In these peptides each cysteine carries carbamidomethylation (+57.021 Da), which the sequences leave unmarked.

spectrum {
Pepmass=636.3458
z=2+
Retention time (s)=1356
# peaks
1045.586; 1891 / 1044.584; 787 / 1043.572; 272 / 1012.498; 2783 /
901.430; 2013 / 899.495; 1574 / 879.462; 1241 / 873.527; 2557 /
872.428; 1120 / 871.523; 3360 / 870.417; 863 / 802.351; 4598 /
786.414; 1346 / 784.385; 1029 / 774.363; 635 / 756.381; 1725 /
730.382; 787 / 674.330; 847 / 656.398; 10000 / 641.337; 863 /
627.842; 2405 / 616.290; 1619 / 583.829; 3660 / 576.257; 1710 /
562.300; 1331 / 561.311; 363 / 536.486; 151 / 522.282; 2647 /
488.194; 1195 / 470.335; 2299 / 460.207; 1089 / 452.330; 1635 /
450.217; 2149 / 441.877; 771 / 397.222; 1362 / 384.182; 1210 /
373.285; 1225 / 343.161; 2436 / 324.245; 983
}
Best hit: DLGDSKGEPLLK
Confidence: secure, 99%
Modified residues: none; Elemental formula: C55H94N14O20; Calculated monoisotopic mass: 1270.6769 Da; Error: +0.1 ppm; Matched intensity: 51%; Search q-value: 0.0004
Explained peaks: y3+ = 373.285, b9++ = 450.217, a5+ = 460.207, y4+ = 470.335, b5+ = 488.194, y10++ = 522.282, b6+ = 616.290, p-NH3++ = 627.842, y6+ = 656.398, a8+ = 774.363, b8+ = 802.351, y8+ = 871.523, b10+ = 1012.498, y10+ = 1043.572

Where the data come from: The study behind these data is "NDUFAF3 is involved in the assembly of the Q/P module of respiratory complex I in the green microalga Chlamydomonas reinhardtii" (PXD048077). Material from Chlamydomonas reinhardtii was analysed. Sample conditions: material: purified mitochondria; extract: immunoprecipitation eluate. Digestion of the proteins employed trypsin. Note that the instrument was Q Exactive.